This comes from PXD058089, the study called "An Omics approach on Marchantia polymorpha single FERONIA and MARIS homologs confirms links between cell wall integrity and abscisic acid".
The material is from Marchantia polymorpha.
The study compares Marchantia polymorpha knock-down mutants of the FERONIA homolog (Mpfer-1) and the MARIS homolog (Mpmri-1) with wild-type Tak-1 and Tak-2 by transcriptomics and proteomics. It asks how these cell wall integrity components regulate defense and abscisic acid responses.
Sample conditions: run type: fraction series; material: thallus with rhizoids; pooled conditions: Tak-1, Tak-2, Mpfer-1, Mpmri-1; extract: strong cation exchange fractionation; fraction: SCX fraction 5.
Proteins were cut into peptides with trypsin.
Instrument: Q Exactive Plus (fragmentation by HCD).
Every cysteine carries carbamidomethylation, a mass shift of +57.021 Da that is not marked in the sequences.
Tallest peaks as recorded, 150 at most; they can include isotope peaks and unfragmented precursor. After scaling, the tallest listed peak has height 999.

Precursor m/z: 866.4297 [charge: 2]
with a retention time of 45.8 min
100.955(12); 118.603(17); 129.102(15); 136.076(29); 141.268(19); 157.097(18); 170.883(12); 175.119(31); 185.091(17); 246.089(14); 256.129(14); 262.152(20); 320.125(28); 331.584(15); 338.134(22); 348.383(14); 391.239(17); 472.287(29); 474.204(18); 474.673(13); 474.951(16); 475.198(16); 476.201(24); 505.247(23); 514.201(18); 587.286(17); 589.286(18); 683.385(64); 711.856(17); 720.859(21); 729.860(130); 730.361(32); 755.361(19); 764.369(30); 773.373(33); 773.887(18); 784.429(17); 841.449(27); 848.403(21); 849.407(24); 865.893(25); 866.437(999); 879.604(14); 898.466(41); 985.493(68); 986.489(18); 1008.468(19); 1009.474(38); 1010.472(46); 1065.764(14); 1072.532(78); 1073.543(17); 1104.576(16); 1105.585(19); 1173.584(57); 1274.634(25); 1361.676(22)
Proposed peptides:
* VSSPSTTSSGGTPNPLSR - 99%
PTMs: none; Formula: C70H118N22O29; Error: +0.8 ppm; Share of listed intensity explained: 33%; From protein: VPS37 C-terminal domain-containing protein (AXG93_1860s1100, A0A176VG58); Location: 41-58; Protein's organism: Marchantia polymorpha; Neutral mass: 1730.845 Da
Ions assigned:
175.12 → y1
262.15 → y2
472.29 → y4
683.39 → y6
784.43 → y7
841.45 → y8
898.47 → y9
985.49 → y10
1072.53 → y11
1173.58 → y12
587.29 → y12(2+)
1274.63 → y13
1361.68 → y14
729.86 → y15(2+)
773.37 → y16(2+)
720.86 → y15-18(2+)
764.37 → y16-18(2+)
256.13 → b3-18
157.10 → int(SP-28)
185.09 → int(SP)
730.36 → y15(2+) iso1
986.49 → y10 iso1
1073.54 → y11 iso1